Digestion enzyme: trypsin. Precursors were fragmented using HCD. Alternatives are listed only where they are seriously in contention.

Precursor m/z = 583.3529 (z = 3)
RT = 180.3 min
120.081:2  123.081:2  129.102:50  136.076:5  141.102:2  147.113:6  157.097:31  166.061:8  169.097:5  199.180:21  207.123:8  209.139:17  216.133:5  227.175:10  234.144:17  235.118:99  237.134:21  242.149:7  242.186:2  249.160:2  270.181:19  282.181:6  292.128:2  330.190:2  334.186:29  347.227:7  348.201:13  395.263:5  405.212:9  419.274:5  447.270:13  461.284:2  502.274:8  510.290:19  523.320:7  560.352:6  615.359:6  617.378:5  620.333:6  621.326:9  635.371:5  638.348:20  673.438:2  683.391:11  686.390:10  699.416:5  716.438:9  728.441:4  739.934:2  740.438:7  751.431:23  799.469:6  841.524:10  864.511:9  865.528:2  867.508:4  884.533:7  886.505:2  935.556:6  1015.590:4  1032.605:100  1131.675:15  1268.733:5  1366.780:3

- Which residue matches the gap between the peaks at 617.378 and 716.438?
  The interval measures 99.060 and matches valine (V), residue mass 99.068.

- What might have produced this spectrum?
  (carb)-LILPHVPAILQYLSK
Confidence in the match: 0.99
Could also be: n/a

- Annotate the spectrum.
  129.102 [a1] | 136.076 [immonium Y] | 141.102 [internal PA-28] | 147.113 [y1] | 157.097 [b1] | 169.097 [internal PA] | 199.180 [internal IL-28] | 207.123 [internal PH-28] | 209.139 [internal HV-28] | 216.133 [y2-18] | 227.175 [internal IL] | 234.144 [y2] | 235.118 [internal PH] | 237.134 [internal HV] | 242.149 [internal LQ] | 242.186 [a2] | 270.181 [b2] | 282.181 [internal PAI] | 292.128 [internal QY] | 334.186 [internal PHV] | 347.227 [y3] | 348.201 [internal LPH] | 395.263 [internal PAIL] | 405.212 [internal LQY] | 447.270 [internal LPHV] | 461.284 [internal ILPH] | 502.274 [internal PHVPA] | 510.290 [y4] | 523.320 [internal PAILQ] | 615.359 [internal PHVPAI] | 617.378 [b5] | 620.333 [y5-18] | 621.326 [y5-17] | 638.348 [y5] | 683.391 [y12^2+] | 686.390 [internal PAILQY] | 716.438 [b6] | 739.934 [y13^2+] | 751.431 [y6] | 864.511 [y7] | 884.533 [b8] | 935.556 [y8] | 1032.605 [y9] | 1131.675 [y10] | 1268.733 [y11]

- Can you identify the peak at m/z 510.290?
  m/z 510.290: y4, the last 4 residues (YLSK), charge 1+.